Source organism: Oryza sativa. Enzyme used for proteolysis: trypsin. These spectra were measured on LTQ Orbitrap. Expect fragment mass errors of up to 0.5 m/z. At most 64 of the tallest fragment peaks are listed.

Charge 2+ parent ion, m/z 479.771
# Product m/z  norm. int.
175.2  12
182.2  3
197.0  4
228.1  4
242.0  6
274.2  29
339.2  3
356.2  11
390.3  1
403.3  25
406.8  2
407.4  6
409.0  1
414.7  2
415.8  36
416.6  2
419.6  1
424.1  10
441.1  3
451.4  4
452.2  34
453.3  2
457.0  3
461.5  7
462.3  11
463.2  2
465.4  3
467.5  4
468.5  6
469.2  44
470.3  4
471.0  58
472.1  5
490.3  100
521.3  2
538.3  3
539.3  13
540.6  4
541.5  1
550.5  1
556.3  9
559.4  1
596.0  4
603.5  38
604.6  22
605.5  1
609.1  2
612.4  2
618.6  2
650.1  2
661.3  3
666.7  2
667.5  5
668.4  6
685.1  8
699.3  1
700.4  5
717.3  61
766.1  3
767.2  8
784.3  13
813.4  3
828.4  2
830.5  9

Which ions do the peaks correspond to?
175.2 is y1 +R, 274.2 is y2 +V, 403.3 is y3 +E, 490.3 is y4 +S, 603.5 is y5 +L, 717.3 is y6 +N, 830.5 is y7 +L, 415.8 is y7(2+), 242.0 is b3 +GAL, 356.2 is b4 +N, 469.2 is b5 +L, 556.3 is b6 +S, 685.1 is b7 +E, 784.3 is b8 +V, 700.4 is y6-NH3, 813.4 is y7-NH3, 339.2 is b4-NH3, 452.2 is b5-NH3, 538.3 is b6-H2O, 539.3 is b6-NH3, 667.5 is b7-H2O, 668.4 is b7-NH3, 471.0 is precursor-H2O(2+), 453.3 is b5-NH3 iso1, 470.3 is b5 iso1

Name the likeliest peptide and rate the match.
GALNLSEVR (prob. 0.99)

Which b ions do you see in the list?
b3, b4, b5, b6, b7 and b8.

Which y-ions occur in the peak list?
y1, y2, y3, y4, y5, y6 and y7.

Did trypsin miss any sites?
There are none.

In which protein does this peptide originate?
DEAD-box ATP-dependent RNA helicase 9 (Os12g0611200, Q0ILZ4), residues 237 to 245 (shared; other genes: 1).